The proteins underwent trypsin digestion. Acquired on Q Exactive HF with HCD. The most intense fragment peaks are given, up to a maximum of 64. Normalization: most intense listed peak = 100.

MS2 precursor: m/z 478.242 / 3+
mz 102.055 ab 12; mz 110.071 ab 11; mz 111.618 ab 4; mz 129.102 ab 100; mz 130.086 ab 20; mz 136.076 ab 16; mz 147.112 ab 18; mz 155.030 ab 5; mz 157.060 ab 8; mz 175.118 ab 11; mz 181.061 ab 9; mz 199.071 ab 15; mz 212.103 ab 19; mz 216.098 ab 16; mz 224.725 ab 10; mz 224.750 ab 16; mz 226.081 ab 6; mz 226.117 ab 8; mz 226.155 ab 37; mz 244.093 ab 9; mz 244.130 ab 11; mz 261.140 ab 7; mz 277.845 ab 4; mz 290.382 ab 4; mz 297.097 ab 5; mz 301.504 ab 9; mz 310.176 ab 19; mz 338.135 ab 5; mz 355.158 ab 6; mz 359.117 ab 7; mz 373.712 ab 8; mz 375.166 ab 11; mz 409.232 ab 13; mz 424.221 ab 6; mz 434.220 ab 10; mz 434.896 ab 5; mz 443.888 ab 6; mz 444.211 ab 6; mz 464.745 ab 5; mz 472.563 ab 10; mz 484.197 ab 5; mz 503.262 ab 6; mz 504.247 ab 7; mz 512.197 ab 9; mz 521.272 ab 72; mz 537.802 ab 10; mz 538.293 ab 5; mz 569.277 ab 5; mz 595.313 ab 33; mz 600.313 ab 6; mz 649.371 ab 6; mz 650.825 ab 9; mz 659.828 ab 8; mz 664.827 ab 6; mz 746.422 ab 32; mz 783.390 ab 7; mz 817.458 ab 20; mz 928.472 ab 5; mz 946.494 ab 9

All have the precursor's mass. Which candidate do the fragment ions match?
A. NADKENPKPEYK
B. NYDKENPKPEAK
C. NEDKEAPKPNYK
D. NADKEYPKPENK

Answer C: NEDKEAPKPNYK.

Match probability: 99%
Annotated peaks:
ion	m/z
imm. E	102.06
y1-H2O+	129.10
y1-NH3+	130.09
imm. Y	136.08
y1+	147.11
internal-PN	212.10
a2+	216.10
b2-H2O+	226.08
internal-PK	226.16
b2+	244.09
internal-DK	244.13
y4++	261.14
y2+	310.18
b3+	359.12
y6++	373.71
internal-PNY	375.17
y7++	409.23
y3+	424.22
internal-DKEA	444.21
y8-H2O++	464.75
p-NH3+++	472.56
y4-H2O+	503.26
y4-NH3+	504.25
y4+	521.27
y9++	537.80
y10++	595.31
internal-PKPNY	600.31
y5+	649.37
y11-H2O++	650.83
y11++	659.83
y6+	746.42
y7+	817.46
y8-H2O+	928.47
y8+	946.49